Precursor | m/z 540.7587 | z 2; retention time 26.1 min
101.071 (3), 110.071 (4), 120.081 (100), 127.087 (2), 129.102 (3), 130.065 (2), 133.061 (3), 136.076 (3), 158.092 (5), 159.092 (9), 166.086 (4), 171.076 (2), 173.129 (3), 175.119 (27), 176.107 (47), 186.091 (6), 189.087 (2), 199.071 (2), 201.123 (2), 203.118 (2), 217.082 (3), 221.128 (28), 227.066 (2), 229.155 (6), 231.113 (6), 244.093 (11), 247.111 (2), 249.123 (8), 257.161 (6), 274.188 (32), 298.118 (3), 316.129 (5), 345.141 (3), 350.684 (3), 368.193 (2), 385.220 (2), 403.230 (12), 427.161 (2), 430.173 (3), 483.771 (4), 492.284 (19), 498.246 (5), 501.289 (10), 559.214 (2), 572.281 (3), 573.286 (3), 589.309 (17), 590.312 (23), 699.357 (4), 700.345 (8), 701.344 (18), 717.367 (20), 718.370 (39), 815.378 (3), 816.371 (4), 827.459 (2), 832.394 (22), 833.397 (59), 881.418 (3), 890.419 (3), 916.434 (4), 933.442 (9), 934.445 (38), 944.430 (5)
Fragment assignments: [(175.119, "y1"), (274.188, "y2"), (403.230, "y3"), (589.309, "y4"), (717.367, "y5"), (832.394, "y6"), (933.442, "y7"), (249.123, "b2"), (158.092, "y1-NH3"), (257.161, "y2-NH3"), (385.220, "y3-H2O"), (572.281, "y4-NH3"), (699.357, "y5-H2O"), (700.345, "y5-NH3"), (231.113, "b2-H2O"), (221.128, "a2"), (189.087, "TD-CO internal"), (199.071, "TD-H2O internal"), (217.082, "TD internal"), (244.093, "DQ internal"), (298.118, "WE-H2O internal"), (316.129, "WE internal"), (345.141, "TDQ internal"), (430.173, "DQW internal"), (559.214, "DQWE internal"), (101.071, "imm Q"), (120.081, "imm F"), (159.092, "imm W")]
Putative peptide: FTDQWEVR (confident, 99%)
Modifications: none | Calculated mass: 1079.5036 Da | Precursor error: -0.7 ppm | Intensity explained: 51% | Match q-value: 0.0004 | Measured neutral mass: 1079.503 Da | Stretches of unproven order: none

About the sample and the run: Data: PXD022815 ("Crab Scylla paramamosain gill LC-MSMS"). The sample material stems from Scylla paramamosain. Label-free proteomics of mud crab gills to study responses to low (5 ppt) and high (33 ppt) salinity compared with 25 ppt control, after 6 hours and 10 days of exposure. Three individuals per group were sampled. Protease used: trypsin. Peptides were fragmented with HCD and the spectra were recorded on Orbitrap Fusion Lumos.